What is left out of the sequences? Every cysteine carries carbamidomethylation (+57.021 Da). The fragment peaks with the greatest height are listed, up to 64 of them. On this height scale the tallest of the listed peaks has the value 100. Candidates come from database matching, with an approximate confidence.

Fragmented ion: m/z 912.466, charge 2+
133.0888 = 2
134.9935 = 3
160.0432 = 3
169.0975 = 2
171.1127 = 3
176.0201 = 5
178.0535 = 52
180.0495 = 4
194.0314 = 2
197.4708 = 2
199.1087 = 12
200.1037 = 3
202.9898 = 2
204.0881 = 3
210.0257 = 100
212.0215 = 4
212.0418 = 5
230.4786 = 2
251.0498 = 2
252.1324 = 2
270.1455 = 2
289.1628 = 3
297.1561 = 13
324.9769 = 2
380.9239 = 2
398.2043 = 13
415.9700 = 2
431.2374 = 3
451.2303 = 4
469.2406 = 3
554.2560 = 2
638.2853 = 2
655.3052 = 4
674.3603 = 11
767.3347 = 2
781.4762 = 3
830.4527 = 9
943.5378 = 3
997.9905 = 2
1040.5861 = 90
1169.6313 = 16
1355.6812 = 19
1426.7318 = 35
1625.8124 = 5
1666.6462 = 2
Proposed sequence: TPAQAGEEPLGVGSVAAGGR 99%
Mods: none; Theoretical neutral mass: 1822.9173 Da; Organism: Homo sapiens; Precursor neutral mass: 1822.917 Da; Cleavage: one end was not made by the enzyme; Residues whose order the peaks leave open: T1-P2, G6-E7, G11-V12, G13-V15, G18-R20
Fragment annotation: 169.0975 int PA | 171.1127 a2 | 199.1087 b2 | 200.1037 int AQ | 252.1324 b3-H2O | 270.1455 b3 | 289.1628 y3 | 297.1561 int PAQ | 398.2043 b4 | 431.2374 y5 | 451.2303 b5-H2O | 469.2406 b5 | 554.2560 int PAQAGE | 638.2853 b7-NH3 | 655.3052 b7 | 674.3603 y8 | 830.4527 y10 | 943.5378 y11 | 1040.5861 y12 | 1169.6313 y13 | 1426.7318 y16

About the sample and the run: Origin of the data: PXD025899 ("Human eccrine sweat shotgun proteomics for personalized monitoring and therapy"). This sample is of Homo sapiens origin. Sample details: material: eccrine sweat; clinical group: healthy. Proteolytic enzyme: trypsin. Data were collected on Q Exactive Plus. Fragments with a clear isotope pattern were recalculated as singly charged ions.